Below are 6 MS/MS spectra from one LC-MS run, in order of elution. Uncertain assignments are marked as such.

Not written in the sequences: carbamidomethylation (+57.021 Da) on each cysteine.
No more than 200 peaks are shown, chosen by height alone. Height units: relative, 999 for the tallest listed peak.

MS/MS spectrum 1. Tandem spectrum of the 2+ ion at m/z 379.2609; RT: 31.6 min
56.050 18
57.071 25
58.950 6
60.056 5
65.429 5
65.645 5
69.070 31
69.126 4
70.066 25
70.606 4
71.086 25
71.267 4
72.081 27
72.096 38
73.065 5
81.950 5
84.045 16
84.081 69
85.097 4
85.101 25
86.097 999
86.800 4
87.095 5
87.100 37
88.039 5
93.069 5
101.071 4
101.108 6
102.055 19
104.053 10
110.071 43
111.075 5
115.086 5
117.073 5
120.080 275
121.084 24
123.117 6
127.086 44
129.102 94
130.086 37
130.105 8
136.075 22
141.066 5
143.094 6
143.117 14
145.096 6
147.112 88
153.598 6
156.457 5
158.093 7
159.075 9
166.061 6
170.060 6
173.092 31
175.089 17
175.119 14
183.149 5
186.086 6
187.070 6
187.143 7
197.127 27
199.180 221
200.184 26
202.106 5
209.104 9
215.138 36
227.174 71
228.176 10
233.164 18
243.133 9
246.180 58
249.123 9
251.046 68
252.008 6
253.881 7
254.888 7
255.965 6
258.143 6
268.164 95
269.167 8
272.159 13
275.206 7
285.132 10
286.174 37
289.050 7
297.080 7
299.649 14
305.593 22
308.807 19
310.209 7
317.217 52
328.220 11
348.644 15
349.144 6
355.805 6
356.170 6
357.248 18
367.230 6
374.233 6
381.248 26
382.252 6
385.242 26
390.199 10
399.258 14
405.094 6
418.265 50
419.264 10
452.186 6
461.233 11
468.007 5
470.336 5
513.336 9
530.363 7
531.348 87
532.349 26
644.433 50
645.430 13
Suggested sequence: ILLTAVK
Probability: 0.90
Alternative assignments: ILLATVK (confidence 0.05)
Another sequence also explains some of the peaks.
Formula: C36H68N8O9 | Calculated mass: 756.5109 Da | Bonds covered: 6 of 6 | From protein: Putative O-methyltransferase, family 2 (NITMOv2_3654, A0A0K2GGH7) | Location: 23-29 | Neutral mass: 756.507 Da
Ions assigned for the first candidate: [(72.081, "V immonium"), (84.081, "K-17 immonium"), (86.097, "L/I immonium"), (87.100, "L/I immonium M+1"), (101.108, "K immonium"), (129.102, "y1-18"), (130.086, "y1-17"), (130.105, "y1-18 M+1"), (145.096, "internal TA-28"), (147.112, "y1"), (173.092, "internal TA"), (187.143, "internal LT-28"), (197.127, "internal LT-18"), (199.180, "a2"), (200.184, "a2 M+1"), (215.138, "internal LT"), (227.174, "b2"), (228.176, "b2 M+1"), (246.180, "y2"), (268.164, "internal LTA-18"), (269.167, "internal LTA-18 M+1"), (272.159, "internal TAV"), (286.174, "internal LTA"), (310.209, "internal LLT-18"), (317.217, "y3"), (328.220, "internal LLT"), (385.242, "internal LTAV"), (399.258, "internal LLTA"), (418.265, "y4"), (419.264, "y4 M+1"), (513.336, "y5-18"), (531.348, "y5"), (532.349, "y5 M+1"), (644.433, "y6"), (645.430, "y6 M+1")]

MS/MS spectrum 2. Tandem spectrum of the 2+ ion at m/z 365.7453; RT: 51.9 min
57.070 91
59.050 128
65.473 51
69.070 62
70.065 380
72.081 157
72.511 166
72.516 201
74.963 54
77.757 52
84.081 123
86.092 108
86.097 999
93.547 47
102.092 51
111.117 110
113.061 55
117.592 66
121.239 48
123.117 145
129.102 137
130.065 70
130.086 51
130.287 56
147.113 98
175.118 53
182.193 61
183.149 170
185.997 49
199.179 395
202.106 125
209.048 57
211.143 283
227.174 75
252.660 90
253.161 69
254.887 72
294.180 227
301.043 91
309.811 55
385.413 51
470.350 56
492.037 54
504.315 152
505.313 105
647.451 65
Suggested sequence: no confident match
Neutral mass: 729.476 Da

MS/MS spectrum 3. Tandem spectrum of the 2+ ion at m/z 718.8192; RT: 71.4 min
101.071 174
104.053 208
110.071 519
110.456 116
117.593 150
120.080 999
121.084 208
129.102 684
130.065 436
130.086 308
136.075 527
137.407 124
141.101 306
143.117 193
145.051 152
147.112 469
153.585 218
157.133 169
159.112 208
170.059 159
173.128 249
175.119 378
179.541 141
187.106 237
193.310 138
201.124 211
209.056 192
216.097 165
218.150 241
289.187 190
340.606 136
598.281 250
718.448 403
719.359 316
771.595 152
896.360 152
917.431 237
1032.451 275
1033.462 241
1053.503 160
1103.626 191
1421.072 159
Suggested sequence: unassigned
Neutral mass: 1435.624 Da

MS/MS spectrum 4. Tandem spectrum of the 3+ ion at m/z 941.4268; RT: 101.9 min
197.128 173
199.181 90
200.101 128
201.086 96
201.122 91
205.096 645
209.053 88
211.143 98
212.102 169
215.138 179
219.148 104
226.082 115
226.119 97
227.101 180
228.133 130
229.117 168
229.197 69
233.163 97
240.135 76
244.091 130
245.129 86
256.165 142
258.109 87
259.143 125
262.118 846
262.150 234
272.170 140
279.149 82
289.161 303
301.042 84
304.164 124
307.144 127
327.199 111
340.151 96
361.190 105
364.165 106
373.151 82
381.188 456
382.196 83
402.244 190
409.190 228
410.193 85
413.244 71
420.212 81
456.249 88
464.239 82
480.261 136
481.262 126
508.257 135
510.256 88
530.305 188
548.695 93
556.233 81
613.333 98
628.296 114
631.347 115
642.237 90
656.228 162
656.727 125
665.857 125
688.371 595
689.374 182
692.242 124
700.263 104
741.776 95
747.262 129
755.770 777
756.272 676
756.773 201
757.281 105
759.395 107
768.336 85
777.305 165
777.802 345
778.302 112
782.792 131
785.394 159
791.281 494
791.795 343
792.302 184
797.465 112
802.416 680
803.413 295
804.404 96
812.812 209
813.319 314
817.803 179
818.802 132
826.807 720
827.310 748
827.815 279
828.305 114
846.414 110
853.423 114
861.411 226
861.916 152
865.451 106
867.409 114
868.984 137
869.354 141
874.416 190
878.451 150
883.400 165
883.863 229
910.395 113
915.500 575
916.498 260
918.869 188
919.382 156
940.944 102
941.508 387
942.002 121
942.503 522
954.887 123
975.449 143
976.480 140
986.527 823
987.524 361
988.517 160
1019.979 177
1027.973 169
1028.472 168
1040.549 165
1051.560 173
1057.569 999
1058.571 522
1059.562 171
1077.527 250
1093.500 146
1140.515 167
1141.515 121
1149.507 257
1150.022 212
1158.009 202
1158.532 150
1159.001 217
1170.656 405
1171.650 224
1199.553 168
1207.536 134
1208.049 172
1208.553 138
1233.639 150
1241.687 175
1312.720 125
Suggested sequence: unassigned
Neutral mass: 2821.259 Da

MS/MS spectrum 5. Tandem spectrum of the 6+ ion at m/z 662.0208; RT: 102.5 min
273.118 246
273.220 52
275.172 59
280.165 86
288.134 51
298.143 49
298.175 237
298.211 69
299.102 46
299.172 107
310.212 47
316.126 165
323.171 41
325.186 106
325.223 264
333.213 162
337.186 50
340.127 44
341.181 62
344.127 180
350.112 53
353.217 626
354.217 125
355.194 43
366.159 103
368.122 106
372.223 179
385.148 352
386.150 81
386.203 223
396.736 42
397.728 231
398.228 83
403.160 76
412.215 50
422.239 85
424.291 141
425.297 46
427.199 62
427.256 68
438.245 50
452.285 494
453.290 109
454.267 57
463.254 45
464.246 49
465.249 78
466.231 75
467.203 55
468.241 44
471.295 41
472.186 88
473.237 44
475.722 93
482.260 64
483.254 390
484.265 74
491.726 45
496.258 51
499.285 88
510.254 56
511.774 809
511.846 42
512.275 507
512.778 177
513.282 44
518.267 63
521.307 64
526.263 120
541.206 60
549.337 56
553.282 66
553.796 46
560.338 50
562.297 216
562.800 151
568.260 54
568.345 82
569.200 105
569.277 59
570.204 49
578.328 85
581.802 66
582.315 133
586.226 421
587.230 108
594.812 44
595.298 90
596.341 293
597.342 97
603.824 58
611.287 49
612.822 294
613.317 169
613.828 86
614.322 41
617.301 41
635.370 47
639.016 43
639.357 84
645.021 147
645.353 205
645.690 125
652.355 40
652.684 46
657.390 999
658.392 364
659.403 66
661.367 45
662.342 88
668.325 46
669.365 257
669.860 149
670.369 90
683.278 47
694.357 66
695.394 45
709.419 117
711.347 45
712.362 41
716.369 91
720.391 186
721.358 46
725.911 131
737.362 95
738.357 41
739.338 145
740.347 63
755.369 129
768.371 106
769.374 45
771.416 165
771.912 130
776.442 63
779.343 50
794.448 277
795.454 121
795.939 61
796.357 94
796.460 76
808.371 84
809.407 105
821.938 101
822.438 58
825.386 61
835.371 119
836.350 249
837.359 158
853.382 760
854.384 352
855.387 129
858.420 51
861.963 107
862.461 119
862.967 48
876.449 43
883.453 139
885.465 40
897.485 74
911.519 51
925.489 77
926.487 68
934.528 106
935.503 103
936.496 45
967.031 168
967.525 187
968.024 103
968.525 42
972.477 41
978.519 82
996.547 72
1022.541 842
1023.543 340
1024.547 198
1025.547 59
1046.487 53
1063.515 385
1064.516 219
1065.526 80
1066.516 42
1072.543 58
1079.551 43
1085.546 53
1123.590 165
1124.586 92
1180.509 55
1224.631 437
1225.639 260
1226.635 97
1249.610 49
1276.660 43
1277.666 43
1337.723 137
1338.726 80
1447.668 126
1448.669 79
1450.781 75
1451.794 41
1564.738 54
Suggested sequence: unidentified
Neutral mass: 3966.081 Da

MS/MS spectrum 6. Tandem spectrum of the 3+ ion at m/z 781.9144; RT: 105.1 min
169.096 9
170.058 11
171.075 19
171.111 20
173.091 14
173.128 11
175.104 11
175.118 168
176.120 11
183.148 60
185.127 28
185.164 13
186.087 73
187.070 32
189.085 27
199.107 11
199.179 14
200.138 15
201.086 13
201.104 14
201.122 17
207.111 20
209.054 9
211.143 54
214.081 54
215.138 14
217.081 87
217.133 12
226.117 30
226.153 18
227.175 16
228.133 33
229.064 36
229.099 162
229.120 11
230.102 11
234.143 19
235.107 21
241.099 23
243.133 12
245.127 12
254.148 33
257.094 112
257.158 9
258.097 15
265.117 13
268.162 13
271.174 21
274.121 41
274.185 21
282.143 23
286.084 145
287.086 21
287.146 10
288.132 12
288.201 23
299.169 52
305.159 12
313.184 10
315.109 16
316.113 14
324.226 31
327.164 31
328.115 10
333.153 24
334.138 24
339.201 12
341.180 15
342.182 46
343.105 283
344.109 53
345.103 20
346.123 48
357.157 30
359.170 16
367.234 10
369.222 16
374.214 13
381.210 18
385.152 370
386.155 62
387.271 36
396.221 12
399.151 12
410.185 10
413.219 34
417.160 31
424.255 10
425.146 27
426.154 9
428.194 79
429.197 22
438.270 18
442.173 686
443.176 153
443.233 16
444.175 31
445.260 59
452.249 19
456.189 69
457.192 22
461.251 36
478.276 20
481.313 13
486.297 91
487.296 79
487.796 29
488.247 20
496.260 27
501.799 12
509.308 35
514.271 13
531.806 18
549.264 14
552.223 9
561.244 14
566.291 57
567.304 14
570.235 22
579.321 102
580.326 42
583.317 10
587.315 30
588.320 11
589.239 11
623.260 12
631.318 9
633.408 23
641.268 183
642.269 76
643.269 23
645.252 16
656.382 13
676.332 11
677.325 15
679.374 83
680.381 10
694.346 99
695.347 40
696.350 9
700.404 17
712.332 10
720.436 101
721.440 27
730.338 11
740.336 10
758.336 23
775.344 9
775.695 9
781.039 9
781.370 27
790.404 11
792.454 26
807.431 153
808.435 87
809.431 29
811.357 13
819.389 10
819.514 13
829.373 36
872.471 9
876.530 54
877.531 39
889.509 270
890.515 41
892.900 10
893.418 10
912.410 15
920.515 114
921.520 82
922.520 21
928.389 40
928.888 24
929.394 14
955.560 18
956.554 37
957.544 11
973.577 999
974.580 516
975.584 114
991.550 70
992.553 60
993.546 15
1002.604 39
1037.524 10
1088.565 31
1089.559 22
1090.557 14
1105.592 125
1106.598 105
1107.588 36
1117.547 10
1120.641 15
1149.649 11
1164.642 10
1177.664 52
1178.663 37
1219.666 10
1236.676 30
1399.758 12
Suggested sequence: no reliable match
Neutral mass: 2342.721 Da

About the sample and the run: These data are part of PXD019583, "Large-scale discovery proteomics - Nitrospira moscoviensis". Species of origin: Nitrospira moscoviensis. Experimental condition: run type: fraction series; strain: M-1; genome: NZ_CP011801.1; material: cells; medium: NOB mineral salts medium with nitrite; setting: membrane bioreactor, steady state; extract: soluble protein fraction, high pH reversed-phase fractionated; fraction: high pH fraction 8. The enzyme used for digestion was trypsin. For these measurements the instrument was Q Exactive.